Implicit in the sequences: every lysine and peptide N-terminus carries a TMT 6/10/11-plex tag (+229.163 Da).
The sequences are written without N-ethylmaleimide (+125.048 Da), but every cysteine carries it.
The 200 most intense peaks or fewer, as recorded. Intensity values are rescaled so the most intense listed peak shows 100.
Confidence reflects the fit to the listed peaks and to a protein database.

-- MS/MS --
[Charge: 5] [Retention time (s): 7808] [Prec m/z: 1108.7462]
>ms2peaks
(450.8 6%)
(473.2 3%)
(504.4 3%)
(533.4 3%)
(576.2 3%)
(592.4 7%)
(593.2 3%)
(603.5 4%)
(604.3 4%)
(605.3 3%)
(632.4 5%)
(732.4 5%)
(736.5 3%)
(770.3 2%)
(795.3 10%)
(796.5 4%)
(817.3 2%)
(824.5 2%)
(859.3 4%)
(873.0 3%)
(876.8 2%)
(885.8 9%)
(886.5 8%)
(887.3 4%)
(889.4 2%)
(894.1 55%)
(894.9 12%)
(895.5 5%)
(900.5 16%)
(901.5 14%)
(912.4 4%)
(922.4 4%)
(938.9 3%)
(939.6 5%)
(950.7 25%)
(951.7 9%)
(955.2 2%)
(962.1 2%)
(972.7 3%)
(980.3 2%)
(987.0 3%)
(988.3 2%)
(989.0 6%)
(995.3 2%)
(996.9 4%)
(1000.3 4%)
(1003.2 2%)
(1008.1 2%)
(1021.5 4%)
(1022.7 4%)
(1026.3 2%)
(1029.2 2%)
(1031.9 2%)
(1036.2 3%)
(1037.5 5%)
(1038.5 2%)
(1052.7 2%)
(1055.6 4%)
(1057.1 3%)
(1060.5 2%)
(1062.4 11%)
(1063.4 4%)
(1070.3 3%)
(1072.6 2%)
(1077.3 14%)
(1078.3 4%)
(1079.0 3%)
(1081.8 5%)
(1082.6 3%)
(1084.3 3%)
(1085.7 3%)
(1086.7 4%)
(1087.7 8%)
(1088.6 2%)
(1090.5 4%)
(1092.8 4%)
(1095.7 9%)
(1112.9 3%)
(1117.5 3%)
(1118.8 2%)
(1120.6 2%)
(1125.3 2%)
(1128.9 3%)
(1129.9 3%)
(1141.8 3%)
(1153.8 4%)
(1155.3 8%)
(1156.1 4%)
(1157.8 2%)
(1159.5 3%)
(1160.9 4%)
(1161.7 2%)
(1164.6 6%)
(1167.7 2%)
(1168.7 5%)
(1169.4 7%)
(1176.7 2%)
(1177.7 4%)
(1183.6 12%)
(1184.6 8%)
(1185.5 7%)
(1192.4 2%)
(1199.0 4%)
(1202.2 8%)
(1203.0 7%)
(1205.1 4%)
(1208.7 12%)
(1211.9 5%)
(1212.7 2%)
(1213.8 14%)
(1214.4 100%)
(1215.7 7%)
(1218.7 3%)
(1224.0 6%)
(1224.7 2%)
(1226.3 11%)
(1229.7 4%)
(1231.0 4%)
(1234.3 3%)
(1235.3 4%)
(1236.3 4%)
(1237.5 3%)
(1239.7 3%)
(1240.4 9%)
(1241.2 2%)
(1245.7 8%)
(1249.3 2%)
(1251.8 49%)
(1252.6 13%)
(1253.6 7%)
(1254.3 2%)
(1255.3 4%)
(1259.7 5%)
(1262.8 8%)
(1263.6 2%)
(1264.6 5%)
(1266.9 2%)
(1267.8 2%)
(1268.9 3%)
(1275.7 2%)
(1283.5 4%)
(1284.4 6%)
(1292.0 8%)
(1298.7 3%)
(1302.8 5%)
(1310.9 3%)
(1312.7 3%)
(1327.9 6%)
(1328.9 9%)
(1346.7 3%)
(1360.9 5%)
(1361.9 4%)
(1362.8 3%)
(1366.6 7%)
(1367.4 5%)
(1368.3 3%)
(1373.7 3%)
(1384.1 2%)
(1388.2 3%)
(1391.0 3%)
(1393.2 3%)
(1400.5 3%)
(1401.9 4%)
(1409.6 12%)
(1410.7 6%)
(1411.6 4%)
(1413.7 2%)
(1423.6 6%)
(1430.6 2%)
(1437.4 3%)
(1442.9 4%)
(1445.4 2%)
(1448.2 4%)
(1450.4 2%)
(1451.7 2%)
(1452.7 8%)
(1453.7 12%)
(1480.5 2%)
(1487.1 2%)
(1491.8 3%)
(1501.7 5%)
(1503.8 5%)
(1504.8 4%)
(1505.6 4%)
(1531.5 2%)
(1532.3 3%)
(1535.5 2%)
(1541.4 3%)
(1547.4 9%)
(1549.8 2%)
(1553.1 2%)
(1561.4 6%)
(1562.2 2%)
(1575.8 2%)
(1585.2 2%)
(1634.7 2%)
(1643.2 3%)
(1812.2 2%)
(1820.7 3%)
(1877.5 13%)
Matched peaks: y(2) +QK 504.4, y(4) +EV 732.4, y(6) +PA 900.5, y(8) +PW 1183.6, y(9) +Y 1346.7, y(12) 2+ +PDC 894.1, y(13) 2+ +L 950.7, b(3) +MAT 533.4, b(4) +V 632.4, b(5) +Y 795.3, b(7) +PE 1021.5, b(14) 2+ 1062.4, b(19) 2+ 1328.9, b(21) 2+ +YS 1453.7, b(27) 3+ 1214.4, b(28) 2+ +L 1877.5, y(8) isotope 1184.6
Possible peptides: {"MATVYPEPQN[Deamidated]KEEFVSSQMYSTNYDQILPDCYPWPAEVQK": "long shot", "MATVYPEPQ[Deamidated]NKEEFVSSQMYSTNYDQILPDCYPWPAEVQK": "long shot", "MATVYPEPQNKEEFVSSQMYSTN[Deamidated]YDQILPDCYPWPAEVQK": "long shot", "MATVYPEPQNKEEFVSSQMYSTNYDQILPDCYPWPAEVQK isolated at M+1": "long shot"}

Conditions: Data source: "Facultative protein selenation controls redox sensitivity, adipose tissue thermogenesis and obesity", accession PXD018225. Derived from Mus musculus. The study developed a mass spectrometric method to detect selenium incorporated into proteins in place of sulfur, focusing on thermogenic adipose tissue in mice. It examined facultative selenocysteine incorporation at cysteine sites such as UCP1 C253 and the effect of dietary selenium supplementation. enzyme=trypsin. MS instrument: LTQ Orbitrap Velos | fragmentation: CID. Low-resolution MS/MS; allow 0.5 m/z on fragment masses.